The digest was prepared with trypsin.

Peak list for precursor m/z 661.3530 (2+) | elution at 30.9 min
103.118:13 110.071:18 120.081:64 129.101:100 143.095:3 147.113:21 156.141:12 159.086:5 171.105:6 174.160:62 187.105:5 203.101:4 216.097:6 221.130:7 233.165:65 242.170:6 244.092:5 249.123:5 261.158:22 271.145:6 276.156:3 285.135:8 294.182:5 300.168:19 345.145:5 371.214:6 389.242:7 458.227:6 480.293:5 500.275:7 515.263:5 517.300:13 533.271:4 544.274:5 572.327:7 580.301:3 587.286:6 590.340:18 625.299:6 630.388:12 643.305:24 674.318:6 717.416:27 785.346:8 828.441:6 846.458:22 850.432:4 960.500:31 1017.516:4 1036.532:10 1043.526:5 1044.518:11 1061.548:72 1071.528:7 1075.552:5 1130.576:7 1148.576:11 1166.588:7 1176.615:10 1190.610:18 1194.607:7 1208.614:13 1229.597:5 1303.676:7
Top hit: IFTNESLQEIK
ID confidence: 95%
Not ruled out: none in contention
Mods: none
Formula: C59H96N14O20
Calculated mass: 1320.6925 Da
Precursor mass error: -0.8 ppm
Bond coverage: 9 of 10
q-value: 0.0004
Peak assignments:
immonium F: 120.08
y1-H2O: 129.10
y1: 147.11
int TN: 216.10
int FT-CO: 221.13
a2: 233.17
int NE: 244.09
int FT: 249.12
b2: 261.16
y3: 389.24
int ESLQ: 458.23
y4-NH3: 500.28
y4: 517.30
b5-H2O: 587.29
y5: 630.39
b6-H2O: 674.32
y6: 717.42
y7-H2O: 828.44
y7: 846.46
y8: 960.50
y9-H2O: 1043.53
y9: 1061.55
y10-H2O: 1190.61
y10: 1208.61